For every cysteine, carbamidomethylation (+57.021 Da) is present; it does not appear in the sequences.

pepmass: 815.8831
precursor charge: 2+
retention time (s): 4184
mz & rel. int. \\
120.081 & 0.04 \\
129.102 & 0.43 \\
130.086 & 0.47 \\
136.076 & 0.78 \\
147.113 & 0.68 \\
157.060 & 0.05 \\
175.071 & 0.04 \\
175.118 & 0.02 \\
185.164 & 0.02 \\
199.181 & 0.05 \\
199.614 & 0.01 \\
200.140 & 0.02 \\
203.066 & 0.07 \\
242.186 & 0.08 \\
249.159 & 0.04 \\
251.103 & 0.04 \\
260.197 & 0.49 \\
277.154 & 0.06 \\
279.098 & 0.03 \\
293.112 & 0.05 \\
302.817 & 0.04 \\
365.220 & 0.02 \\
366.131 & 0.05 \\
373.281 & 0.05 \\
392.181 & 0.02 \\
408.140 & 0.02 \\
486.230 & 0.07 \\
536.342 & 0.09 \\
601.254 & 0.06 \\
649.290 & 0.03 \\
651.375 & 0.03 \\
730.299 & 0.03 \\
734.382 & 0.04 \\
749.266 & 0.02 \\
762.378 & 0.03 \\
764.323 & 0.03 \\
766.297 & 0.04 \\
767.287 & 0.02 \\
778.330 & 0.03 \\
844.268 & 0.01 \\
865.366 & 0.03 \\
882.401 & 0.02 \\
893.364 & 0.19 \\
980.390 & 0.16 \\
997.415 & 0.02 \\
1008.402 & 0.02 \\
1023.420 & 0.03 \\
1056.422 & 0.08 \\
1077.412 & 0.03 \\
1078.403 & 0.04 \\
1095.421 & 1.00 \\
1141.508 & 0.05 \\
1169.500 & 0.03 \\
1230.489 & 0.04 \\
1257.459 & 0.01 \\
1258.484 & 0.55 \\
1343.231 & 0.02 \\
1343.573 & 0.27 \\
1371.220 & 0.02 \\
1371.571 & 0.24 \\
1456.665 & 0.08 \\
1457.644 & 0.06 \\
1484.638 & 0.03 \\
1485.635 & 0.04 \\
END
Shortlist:
- SDYEDRVDDYIIK, 0.98
Modified residues: none
Elemental formula: C71H107N17O27
Matched intensity: 85%
Bonds covered: 9 of 12
From protein: Pole-localizer protein TmaR (tmaR, B4ETB9)
Protein positions: 71-83
Precursor neutral mass: 1629.752 Da
Matched peaks:
129.102  y1-H2O
130.086  y1-NH3
136.076  imm Y
147.113  y1
175.071  a2
203.066  b2
242.186  y2-H2O
249.159  int YI-CO
251.103  int DY-CO
260.197  y2
277.154  int YI
279.098  int DY
293.112  int YE
366.131  b3
373.281  y3
392.181  int DYI
408.140  int DYE
486.230  int DRVD
536.342  y4
651.375  y5
749.266  b6-NH3
766.297  b6
865.366  b7
980.390  b8
1077.412  b9-H2O
1078.403  b9-NH3
1095.421  b9
1230.489  a10
1258.484  b10
1343.573  a11
1371.571  b11
1456.665  a12
1484.638  b12
1485.635  b12+i

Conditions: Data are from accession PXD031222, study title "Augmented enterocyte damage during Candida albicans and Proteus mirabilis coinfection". Organisms in this study: Candida albicans and Proteus mirabilis HI4320. The sample: strain: HI4320; medium: KBM cell culture medium; treatment: none (unconditioned medium); time: 5 h. The proteins had been digested by trypsin. Instrument of acquisition: Q Exactive HF.